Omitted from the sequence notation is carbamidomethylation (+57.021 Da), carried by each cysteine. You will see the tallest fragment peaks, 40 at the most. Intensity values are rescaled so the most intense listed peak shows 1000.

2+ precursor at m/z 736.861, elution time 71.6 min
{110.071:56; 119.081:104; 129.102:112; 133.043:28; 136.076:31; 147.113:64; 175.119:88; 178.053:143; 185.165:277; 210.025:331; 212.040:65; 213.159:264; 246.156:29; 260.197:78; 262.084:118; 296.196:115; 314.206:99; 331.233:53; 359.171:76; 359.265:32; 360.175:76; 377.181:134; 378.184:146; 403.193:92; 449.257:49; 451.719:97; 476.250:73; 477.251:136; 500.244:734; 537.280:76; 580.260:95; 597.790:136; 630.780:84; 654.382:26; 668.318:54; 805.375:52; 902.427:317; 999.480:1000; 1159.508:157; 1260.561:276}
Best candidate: VITCPPHMAYGAR - 99%
Mods: only the fixed ones | Backbone bonds with an ion: 9 of 12 | Protein match: 39 kDa FK506-binding nuclear protein (Fkbp39, P54397) | Organism: Drosophila melanogaster | Observed mass: 1471.707 Da
Fragment matches: 110.071 -> Imm-H; 133.043 -> Imm-C(cam); 136.076 -> Imm-Y; 175.119 -> y1; 185.165 -> a2; 213.159 -> b2; 246.156 -> y2; 262.084 -> int. TC; 296.196 -> b3-H2O; 314.206 -> b3; 403.193 -> y7++; 451.719 -> y8++; 500.244 -> y9++; 537.280 -> y5; 580.260 -> y10++; 630.780 -> y11++; 668.318 -> y6; 805.375 -> y7; 902.427 -> y8; 999.480 -> y9; 1159.508 -> y10; 1260.561 -> y11

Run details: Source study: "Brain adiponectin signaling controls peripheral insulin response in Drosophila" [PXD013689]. The sample originates from Drosophila melanogaster. Experimental condition: material: whole larvae lysate; extract: anti-Myc immunoprecipitation. The digesting enzyme was trypsin. What were the spectra measured on? Q Exactive.